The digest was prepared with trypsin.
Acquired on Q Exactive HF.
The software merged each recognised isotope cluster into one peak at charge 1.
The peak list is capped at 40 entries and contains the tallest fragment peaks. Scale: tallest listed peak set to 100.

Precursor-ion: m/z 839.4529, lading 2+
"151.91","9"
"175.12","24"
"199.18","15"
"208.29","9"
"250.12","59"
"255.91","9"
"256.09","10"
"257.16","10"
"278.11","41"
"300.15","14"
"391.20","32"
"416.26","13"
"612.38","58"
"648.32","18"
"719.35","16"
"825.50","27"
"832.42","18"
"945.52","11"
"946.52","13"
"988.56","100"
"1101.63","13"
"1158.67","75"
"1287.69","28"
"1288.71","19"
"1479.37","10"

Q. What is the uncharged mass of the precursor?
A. Computed: 1676.891 Da. Method: (m/z − 1.00728) × 2.

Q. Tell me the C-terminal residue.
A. Arginine (R)

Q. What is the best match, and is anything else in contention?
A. NYLEGIYNVPVAAVR (0.99)

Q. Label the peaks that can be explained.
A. {"y(1)": 175.12, "a(2)": 250.12, "y(2)-NH3": 257.16, "b(2)": 278.11, "int LEG": 300.15, "b(3)": 391.20, "y(4)": 416.26, "y(6)": 612.38, "y(8)": 825.50, "y(9)": 988.56, "y(10)": 1101.63, "y(11)": 1158.67, "y(12)": 1287.69}